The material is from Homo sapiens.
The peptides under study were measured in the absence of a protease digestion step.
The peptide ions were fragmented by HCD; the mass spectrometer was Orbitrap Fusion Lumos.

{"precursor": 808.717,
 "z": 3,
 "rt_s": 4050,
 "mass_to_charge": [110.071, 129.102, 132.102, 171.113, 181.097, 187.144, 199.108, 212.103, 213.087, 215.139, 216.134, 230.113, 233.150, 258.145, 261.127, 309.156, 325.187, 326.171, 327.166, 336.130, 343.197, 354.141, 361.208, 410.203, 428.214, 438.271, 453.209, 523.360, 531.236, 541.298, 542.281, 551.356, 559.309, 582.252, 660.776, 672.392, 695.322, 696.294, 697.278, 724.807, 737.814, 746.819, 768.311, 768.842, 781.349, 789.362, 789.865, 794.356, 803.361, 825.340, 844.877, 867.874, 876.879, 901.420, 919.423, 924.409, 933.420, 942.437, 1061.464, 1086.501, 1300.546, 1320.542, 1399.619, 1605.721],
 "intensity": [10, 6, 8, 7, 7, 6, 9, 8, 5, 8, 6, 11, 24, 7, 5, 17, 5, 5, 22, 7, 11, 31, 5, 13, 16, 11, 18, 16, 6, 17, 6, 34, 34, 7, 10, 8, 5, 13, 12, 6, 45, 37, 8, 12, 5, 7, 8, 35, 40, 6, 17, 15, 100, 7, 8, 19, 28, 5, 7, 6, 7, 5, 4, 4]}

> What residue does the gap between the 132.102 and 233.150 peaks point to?
The spacing comes out at 101.048. That corresponds to threonine (T), residue mass 101.048.

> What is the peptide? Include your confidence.
SEHVEDAGVHSGDATLM[+15.9949]LPTQTI
Estimated confidence: almost certain, 99%

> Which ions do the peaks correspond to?
132.102: y1, 233.150: y2, 361.208: y3, 559.309: y5, 672.392: y6, 354.141: b3, 453.209: b4, 582.252: b5, 697.278: b6, 768.311: b7, 825.340: b8, 924.409: b9, 1061.464: b10, 531.236: b10^2, 1320.542: b13, 660.776: b13^2, 696.294: b14^2, 746.819: b15^2, 1605.721: b16, 803.361: b16^2, 876.879: b17^2, 933.420: b18^2, 215.139: y2-H2O, 343.197: y3-H2O, 541.298: y5-H2O, 542.281: y5-NH3, 336.130: b3-H2O, 737.814: b15-H2O^2, 794.356: b16-H2O^2, 867.874: b17-H2O^2, 171.113: internal PT-CO, 181.097: internal PT-H2O, 199.108: internal PT, 212.103: internal TQ-H2O, 230.113: internal TQ, 261.127: internal LM[+15.9949], 309.156: internal PTQ-H2O, 327.166: internal PTQ, 428.214: internal PTQT, 110.071: H immonium

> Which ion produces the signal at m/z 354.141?
For m/z 354.141, the assignment is b3: the first 3 residues (SEH), charge 1+.

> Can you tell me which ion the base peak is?
That's b17^2 at m/z 876.879, in other words the first 17 residues (SEHVEDAGVHSGDATLM), charge 2+.